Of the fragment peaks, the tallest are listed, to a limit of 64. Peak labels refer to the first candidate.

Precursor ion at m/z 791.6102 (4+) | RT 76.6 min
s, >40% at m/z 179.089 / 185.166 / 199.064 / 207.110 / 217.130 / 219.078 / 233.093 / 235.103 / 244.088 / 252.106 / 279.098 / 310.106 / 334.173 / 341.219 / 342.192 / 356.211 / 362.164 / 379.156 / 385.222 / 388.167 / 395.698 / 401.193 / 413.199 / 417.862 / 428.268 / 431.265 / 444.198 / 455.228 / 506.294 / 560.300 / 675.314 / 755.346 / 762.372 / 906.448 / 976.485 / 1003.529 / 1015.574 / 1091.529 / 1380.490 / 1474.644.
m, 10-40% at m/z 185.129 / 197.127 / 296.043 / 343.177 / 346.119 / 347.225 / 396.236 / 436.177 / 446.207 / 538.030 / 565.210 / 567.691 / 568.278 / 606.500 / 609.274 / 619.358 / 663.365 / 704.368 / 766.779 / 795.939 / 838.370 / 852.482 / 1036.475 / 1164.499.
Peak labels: y6 = 675.31; y9 +TLS = 976.49; y10 +D = 1091.53; b2 +SM = 219.08; b5 +MQS = 565.21; b14 = 1474.64; y4-H2O = 455.23
Proposed sequence: SMMQSLSQNPDLAAQMQNPDTLSAMSNPR [60%]
Measured neutral mass: 3162.412 Da

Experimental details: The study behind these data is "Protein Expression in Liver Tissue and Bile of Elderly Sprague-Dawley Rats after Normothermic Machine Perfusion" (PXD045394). Species sampled: Rattus norvegicus. The study asks how donor age affects liver graft quality during normothermic ex vivo machine perfusion. Livers from 3- and 12-month-old rats were either perfused for 6 hours at 37 °C or kept in static cold storage as reference (6 per group). Liver tissue and bile after perfusion were analysed by label-free proteomics. For digestion, trypsin was used. Source instrument: impact II.